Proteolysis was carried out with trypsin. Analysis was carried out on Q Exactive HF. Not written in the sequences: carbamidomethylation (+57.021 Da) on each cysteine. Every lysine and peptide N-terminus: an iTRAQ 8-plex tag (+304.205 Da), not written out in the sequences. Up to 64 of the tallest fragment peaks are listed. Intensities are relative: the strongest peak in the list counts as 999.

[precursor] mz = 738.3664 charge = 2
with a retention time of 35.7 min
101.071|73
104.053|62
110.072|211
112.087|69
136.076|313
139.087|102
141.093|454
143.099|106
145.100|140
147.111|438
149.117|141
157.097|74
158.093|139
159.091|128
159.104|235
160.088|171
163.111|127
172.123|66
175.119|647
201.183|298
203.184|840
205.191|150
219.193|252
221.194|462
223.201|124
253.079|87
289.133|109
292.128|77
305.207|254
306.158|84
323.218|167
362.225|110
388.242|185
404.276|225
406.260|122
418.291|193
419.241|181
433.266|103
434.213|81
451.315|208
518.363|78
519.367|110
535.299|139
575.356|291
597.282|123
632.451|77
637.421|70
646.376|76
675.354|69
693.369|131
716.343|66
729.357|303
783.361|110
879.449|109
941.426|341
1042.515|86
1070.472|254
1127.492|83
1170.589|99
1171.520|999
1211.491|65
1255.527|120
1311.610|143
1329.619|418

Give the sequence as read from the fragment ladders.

At charge 2+, a precursor m/z of 738.3664 gives a neutral mass of 1474.718 Da.

In the y series, reading runs from the C-terminus and begins at water plus a proton (19.018):
y1 175.119: +156.101 = R
y2 306.158: +131.039 = M
y3 434.213: +128.055 = Q
y4 597.282: +163.069 = Y
y5 783.361: +186.079 = W
y7 941.426: +158.065 = a gap that may be A + S, or G + T (this step gives no order)
y8 1070.472: +129.046 = E
Whole peptide (MH+) minus the last y ion: 405.25 = T with the terminal +304.21

b fragments, read from the N-terminus, starting with one proton (1.007):
b1 406.260: +405.253 = T with the terminal +304.21
b2 535.299: +129.039 = E
b4 693.369: +158.070 = a gap that may be A + S, or G + T (this step gives no order)
b5 879.449: +186.080 = W
b6 1042.515: +163.066 = Y
b7 1170.589: +128.074 = Q
Beyond the last b ion, up to the whole peptide (MH+, less water): 287.13 = a gap that may be M + R, or T + W (this step gives no order)

That gives TE[158.070 Da]WYQMR; these steps do not settle the rest.

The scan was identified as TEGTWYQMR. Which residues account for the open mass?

Gap 158.070 -> GT (158.069)
Peptide mass: 1474.718 Da (calculated).

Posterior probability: 99%
Assigned peaks: {"y1": 175.119, "y2": 306.158, "y3": 434.213, "y4": 597.282, "y5": 783.361, "y7": 941.426, "y8": 1070.472, "b1": 406.260, "b2": 535.299, "b4": 693.369, "b5": 879.449, "b6": 1042.515, "b7": 1170.589, "y1-NH3": 158.093, "y2-NH3": 289.133, "b4-H2O": 675.354, "p-H2O 2+": 729.357, "imm. Q": 101.071, "imm. M": 104.053, "imm. R-NH3": 112.087, "imm. Y": 136.076, "imm. W": 159.091}